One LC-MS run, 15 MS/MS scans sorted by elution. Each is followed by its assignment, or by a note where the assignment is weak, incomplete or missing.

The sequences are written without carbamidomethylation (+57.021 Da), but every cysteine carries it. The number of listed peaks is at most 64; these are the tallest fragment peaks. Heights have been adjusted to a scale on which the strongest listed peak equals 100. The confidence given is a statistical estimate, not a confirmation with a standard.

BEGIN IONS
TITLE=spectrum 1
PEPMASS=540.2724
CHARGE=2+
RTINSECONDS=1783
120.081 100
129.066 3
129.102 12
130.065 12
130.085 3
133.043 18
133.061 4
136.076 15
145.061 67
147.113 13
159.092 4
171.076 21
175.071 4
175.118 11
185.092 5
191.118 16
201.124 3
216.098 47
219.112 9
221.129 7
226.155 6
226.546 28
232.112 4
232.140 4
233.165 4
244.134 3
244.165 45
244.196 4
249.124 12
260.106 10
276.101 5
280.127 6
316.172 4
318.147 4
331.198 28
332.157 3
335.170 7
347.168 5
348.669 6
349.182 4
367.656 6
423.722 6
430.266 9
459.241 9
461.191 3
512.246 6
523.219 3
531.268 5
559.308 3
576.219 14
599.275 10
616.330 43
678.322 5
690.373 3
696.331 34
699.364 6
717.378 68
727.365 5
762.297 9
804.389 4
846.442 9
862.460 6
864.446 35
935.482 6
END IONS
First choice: SGAFTGEVSPK (firm, 99%)
Mods: none
Explained peaks:
120.081: imm(F)
129.066: int(GA)
129.102: y1-H2O
130.085: y1-NH3
145.061: b2
147.113: y1
185.092: int(SP)
191.118: int(AF-CO)
216.098: b3
219.112: int(AF)
221.129: int(FT-CO)
226.155: y2-H2O
244.165: y2
249.124: int(FT)
331.198: y3
423.722: y8-H2O^2
430.266: y4
459.241: y9-H2O^2
531.268: precursor-H2O^2
559.308: y5
616.330: y6
699.364: y7-H2O
717.378: y7
846.442: y8-H2O
864.446: y8
935.482: y9

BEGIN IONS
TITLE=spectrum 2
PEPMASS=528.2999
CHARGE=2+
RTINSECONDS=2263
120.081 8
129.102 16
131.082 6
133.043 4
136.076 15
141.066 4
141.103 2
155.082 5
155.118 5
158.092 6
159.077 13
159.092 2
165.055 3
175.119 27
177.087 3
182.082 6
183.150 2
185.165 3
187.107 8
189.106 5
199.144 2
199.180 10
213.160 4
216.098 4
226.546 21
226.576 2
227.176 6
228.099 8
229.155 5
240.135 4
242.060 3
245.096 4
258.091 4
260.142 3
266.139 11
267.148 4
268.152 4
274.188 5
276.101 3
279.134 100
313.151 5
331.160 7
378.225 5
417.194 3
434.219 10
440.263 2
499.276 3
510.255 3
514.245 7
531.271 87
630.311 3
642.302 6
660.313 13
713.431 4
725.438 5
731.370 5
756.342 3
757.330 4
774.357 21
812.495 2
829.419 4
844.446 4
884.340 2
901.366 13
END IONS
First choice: ILMKPAAPGTG (speculative, 35%); else something unlisted (fair, 65%)
Explained peaks:
159.077: y2-H2O
177.087: y2
199.180: a2
216.098: y3-H2O
227.176: b2
313.151: y4-H2O
331.160: y4
440.263: b9^2
725.438: b7
829.419: y9

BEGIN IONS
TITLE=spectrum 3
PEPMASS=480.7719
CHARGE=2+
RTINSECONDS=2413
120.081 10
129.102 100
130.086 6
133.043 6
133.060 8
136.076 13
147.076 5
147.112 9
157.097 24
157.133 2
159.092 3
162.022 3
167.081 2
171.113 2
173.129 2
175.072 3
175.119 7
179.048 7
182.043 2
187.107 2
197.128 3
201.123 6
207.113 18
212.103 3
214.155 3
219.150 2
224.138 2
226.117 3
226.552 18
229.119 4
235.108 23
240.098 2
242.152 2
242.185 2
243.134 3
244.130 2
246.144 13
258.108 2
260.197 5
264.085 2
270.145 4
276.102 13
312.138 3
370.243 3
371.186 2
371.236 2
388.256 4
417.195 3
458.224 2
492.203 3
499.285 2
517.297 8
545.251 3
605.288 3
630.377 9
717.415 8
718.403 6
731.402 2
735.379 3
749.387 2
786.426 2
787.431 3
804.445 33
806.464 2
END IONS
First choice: GVSSLEQLK (firm, 99%)
Mods: none
Explained peaks:
129.102: a2
130.086: y1-NH3
147.076: int(SS-CO)
147.112: y1
157.097: b2
173.129: int(SL-CO)
175.072: int(SS)
187.107: int(VS)
201.123: int(SL)
214.155: int(QL-CO)
226.117: b3-H2O
240.098: int(EQ-H2O)
242.152: int(QL)
242.185: y2-H2O
243.134: int(LE)
244.130: b3
258.108: int(EQ)
260.197: y2
370.243: y3-H2O
388.256: y3
417.195: int(SSLE)
458.224: int(SLEQ)
499.285: y4-H2O
517.297: y4
630.377: y5
717.415: y6
786.426: y7-H2O
804.445: y7

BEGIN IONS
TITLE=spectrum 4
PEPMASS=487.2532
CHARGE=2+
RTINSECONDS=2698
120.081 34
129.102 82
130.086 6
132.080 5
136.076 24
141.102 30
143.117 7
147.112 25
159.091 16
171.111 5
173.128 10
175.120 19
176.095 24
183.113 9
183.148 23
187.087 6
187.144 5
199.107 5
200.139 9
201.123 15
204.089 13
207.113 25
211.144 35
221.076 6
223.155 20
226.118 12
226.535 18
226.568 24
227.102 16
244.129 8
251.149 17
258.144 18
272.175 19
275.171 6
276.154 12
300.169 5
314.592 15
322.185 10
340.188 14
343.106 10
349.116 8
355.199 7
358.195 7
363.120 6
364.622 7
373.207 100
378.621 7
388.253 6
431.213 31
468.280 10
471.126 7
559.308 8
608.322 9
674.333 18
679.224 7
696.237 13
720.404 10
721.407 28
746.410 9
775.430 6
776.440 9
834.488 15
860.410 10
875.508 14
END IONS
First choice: IWDKPISD (good, 85%); else something unlisted (speculative, 15%)
Mods: none
Explained peaks:
159.091: imm(W)
221.076: y2
272.175: a2
300.169: b2
431.213: y4
559.308: y5
674.333: y6
860.410: y7

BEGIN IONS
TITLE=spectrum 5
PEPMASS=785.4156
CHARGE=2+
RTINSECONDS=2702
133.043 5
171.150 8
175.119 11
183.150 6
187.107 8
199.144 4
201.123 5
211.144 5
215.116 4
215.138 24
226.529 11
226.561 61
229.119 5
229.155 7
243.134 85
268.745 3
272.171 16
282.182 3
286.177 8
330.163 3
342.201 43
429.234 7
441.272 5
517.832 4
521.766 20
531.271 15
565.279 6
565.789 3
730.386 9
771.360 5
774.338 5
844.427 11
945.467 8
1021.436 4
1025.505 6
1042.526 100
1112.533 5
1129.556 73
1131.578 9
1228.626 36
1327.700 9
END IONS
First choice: IEVVSPTNGSTNVPR (firm, 99%)
Mods: none
Explained peaks:
171.150: int(VV-CO)
175.119: y1
187.107: int(VS)
199.144: int(VV)
201.123: int(EV-CO)
215.138: a2
229.119: int(EV)
243.134: b2
272.171: y2
286.177: int(VVS)
342.201: b3
441.272: b4
521.766: y10^2
565.279: y11^2
730.386: y7
844.427: y8
945.467: y9
1025.505: y10-NH3
1042.526: y10
1112.533: y11-NH3
1129.556: y11
1228.626: y12
1327.700: y13

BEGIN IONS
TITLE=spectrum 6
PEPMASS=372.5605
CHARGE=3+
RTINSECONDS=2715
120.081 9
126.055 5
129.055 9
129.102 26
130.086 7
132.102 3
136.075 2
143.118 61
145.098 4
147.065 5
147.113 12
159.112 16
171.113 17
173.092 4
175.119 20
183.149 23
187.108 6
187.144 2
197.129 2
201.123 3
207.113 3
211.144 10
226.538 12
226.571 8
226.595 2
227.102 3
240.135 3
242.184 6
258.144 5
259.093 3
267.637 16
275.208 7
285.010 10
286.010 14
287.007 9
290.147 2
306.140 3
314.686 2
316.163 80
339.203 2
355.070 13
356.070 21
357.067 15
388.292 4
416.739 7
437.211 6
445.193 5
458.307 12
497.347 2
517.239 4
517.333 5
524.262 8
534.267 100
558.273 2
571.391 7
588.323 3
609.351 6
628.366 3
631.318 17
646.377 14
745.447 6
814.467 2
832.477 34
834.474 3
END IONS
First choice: IGISVEELKK (firm, 99%)
Mods: none
Explained peaks:
129.102: y1-H2O
130.086: y1-NH3
143.118: a2
147.113: y1
171.113: b2
240.135: int(GIS-H2O)
258.144: int(GIS)
275.208: y2
314.686: y5-H2O^2
388.292: y3
416.739: y7^2
445.193: int(SVEE)
517.333: y4
628.366: y5-H2O
646.377: y5
745.447: y6
814.467: y7-H2O
832.477: y7

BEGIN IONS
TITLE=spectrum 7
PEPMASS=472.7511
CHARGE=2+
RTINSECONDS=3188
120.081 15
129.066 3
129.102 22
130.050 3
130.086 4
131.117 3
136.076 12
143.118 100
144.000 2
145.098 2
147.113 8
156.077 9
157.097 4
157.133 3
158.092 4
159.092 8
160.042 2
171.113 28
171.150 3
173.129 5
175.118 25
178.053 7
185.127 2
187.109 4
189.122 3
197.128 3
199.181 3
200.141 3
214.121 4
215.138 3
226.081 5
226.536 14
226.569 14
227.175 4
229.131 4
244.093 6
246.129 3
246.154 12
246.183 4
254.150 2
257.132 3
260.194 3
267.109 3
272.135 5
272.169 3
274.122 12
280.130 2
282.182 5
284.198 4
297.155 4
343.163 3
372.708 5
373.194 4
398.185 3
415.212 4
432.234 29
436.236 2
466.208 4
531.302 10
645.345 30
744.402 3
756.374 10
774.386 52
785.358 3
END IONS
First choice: GIENVWAR (firm, 99%)
Mods: none
Explained peaks:
143.118: a2
158.092: y1-NH3
159.092: imm(W)
171.113: b2
175.118: y1
226.081: int(EN-H2O)
229.131: y2-NH3
244.093: int(EN)
246.154: y2
415.212: y3-NH3
432.234: y3
531.302: y4
645.345: y5
756.374: y6-H2O
774.386: y6

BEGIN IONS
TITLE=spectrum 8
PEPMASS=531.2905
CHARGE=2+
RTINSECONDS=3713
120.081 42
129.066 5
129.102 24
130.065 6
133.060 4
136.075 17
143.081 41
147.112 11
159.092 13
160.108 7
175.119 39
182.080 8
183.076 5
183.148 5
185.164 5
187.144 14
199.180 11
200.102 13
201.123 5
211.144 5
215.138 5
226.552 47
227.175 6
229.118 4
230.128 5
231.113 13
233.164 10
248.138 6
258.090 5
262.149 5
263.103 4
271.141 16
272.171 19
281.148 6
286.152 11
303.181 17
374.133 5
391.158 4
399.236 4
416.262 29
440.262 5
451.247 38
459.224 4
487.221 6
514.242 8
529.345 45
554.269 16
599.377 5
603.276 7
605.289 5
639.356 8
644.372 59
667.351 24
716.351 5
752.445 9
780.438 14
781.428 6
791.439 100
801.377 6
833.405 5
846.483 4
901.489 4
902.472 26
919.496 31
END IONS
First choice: AAQFDLLQR (firm, 99%)
Mods: none
Explained peaks:
120.081: imm(F)
143.081: b2
175.119: y1
199.180: int(LL-CO)
200.102: int(AQ)
201.123: int(DL-CO)
227.175: int(LL)
229.118: int(DL)
263.103: int(FD)
271.141: b3
286.152: y2-NH3
391.158: int(QFD)
399.236: y3-NH3
416.262: y3
451.247: y7-H2O^2
529.345: y4
644.372: y5
791.439: y6
901.489: y7-H2O
902.472: y7-NH3
919.496: y7

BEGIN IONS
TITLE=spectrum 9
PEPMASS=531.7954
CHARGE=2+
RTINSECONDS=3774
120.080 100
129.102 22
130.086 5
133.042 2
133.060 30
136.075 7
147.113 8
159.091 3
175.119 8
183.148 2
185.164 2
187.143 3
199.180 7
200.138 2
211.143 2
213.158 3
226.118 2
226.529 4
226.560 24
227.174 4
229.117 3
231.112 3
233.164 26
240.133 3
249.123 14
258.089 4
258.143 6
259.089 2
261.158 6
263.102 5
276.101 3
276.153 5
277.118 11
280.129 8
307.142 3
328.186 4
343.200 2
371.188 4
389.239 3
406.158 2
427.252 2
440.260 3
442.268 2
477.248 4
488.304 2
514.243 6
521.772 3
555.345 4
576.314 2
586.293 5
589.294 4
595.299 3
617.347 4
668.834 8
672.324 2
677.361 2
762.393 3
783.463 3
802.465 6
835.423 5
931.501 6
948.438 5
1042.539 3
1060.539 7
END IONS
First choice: VKDVLVEFN (firm, 99%)
Mods: none
Explained peaks:
120.080: imm(F)
133.060: y1
211.143: b2-NH3
263.102: y2-NH3
280.129: y2
328.186: int(DVL)
343.200: b3
427.252: int(DVLV)
442.268: b4
555.345: b5
783.463: b7
835.423: y7

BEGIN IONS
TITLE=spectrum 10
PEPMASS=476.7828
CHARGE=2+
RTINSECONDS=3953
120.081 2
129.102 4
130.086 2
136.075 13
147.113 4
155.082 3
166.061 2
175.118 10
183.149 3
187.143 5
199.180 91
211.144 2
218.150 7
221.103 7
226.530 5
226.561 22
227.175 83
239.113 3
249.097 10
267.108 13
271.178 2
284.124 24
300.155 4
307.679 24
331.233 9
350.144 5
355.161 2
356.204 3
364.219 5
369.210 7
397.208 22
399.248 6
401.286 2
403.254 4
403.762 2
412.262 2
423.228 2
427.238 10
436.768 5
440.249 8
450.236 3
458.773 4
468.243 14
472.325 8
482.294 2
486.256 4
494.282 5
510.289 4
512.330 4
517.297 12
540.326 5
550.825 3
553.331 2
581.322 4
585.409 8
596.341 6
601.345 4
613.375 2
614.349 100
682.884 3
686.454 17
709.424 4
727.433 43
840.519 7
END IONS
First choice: EHTLALLR (good, 90%)
Mods: none
Explained peaks:
175.118: y1
239.113: a2
249.097: b2-H2O
267.108: b2
271.178: y2-NH3
350.144: b3-H2O
401.286: y3
403.254: y7-H2O^2
412.262: y7^2
472.325: y4
585.409: y5
686.454: y6

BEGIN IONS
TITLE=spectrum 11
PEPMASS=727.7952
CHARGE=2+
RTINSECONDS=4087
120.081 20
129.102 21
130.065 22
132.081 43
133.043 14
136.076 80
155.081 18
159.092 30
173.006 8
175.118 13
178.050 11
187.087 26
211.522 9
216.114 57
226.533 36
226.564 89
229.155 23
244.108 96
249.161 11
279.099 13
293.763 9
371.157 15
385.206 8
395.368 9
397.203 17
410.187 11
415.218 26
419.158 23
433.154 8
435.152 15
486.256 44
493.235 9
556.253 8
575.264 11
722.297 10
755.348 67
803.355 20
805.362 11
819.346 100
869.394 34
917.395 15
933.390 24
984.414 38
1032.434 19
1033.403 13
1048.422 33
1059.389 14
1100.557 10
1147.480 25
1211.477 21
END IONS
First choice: GWYDNPM(ox)RPGMD (fair, 75%); else GWYDNPMRPGM(ox)D (speculative, 20%)
The peaks do not settle the modification site.
Explained peaks, assuming the first:
136.076: imm(Y)
159.092: imm(W)
216.114: a2
244.108: b2
419.158: y4
575.264: y5
722.297: y6
755.348: y7-CH4SO
819.346: y7
869.394: y8-CH4SO
933.390: y8
984.414: y9-CH4SO
1048.422: y9
1147.480: y10-CH4SO
1211.477: y10

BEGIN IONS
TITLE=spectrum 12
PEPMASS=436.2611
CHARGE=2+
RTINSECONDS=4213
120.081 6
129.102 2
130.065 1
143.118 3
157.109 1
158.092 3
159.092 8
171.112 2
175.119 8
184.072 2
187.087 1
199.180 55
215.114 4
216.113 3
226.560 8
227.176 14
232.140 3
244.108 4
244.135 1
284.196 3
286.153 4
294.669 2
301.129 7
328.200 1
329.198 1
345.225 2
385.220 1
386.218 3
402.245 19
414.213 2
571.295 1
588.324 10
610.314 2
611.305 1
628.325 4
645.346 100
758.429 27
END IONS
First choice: ILGWGIGR (firm, 99%)
Mods: none
Explained peaks:
143.118: int(LG-CO)
157.109: y1-H2O
158.092: y1-NH3
159.092: imm(W)
171.112: int(LG)
175.119: y1
199.180: a2
215.114: y2-NH3
216.113: int(GW-CO)
227.176: b2
232.140: y2
244.108: int(GW)
284.196: b3
286.153: y5-NH3^2
294.669: y5^2
301.129: int(GWG)
328.200: y3-NH3
345.225: y3
385.220: y4-NH3
402.245: y4
414.213: int(LGWG)
571.295: y5-NH3
588.324: y5
628.325: y6-NH3
645.346: y6
758.429: y7

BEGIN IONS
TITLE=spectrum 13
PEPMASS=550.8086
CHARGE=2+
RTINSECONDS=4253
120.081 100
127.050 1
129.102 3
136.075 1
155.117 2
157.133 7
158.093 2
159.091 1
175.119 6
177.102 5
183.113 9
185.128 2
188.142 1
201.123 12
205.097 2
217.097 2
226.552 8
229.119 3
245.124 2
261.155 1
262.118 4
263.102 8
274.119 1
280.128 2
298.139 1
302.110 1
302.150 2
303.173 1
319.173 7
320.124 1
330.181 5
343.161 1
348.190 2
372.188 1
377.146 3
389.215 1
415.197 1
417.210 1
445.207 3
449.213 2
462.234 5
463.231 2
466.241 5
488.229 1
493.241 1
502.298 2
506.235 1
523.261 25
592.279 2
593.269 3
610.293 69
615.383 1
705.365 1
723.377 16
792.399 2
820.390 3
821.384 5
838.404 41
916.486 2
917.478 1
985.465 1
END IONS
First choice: AIDWLIQNK (fair, 80%); else something unlisted (speculative, 20%)
Explained peaks:
129.102: y1-H2O
157.133: a2
159.091: imm(W)
185.128: b2
261.155: y2
372.188: y3-NH3
389.215: y3
502.298: y4
615.383: y5
916.486: y7

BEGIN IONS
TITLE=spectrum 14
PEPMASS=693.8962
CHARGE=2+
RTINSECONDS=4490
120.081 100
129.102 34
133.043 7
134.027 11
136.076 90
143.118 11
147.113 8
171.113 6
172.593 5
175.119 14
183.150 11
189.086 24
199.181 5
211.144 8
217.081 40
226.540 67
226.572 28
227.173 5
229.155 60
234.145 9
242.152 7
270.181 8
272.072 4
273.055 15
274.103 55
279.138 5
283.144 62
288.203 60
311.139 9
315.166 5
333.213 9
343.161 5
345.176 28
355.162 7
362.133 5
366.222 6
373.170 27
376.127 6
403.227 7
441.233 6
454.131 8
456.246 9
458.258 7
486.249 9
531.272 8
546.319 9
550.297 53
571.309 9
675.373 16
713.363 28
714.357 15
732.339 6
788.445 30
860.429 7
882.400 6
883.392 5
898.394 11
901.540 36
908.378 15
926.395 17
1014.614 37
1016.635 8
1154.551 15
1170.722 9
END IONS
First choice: SEGVIIIENVVSK (firm, 99%)
Mods: none
Explained peaks:
129.102: y1-H2O
147.113: y1
189.086: a2
217.081: b2
234.145: y2
270.181: int(GVI)
274.103: b3
333.213: y3
343.161: int(ENV)
345.176: a4
355.162: b4-H2O
373.170: b4
456.246: int(IENV)
458.258: a5
486.249: b5
546.319: y5
675.373: y6
788.445: y7
901.540: y8
1014.614: y9
1170.722: y11

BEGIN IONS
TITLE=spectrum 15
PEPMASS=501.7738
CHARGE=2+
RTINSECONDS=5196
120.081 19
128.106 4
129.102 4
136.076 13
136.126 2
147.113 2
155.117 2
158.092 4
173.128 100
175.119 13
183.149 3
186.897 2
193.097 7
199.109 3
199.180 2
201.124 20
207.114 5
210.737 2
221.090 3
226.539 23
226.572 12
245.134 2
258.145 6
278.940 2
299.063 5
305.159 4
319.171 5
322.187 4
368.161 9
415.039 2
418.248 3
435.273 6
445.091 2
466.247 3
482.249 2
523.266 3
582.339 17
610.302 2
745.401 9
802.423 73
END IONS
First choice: SLGYFLFR (firm, 99%)
Mods: none
Explained peaks:
120.081: imm(F)
136.076: imm(Y)
158.092: y1-NH3
173.128: a2
175.119: y1
193.097: int(GY-CO)
201.124: b2
221.090: int(GY)
258.145: b3
305.159: y2-NH3
322.187: y2
368.161: int(GYF)
418.248: y3-NH3
435.273: y3
582.339: y4
745.401: y5
802.423: y6

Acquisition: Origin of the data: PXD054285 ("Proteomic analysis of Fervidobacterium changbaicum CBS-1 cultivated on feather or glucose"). Sample organism: Fervidobacterium changbaicum. Recorded for this sample: strain: CBS-1; genome: CP026721. Digestion enzyme: trypsin. Mass spectrometer: Orbitrap Exploris 480.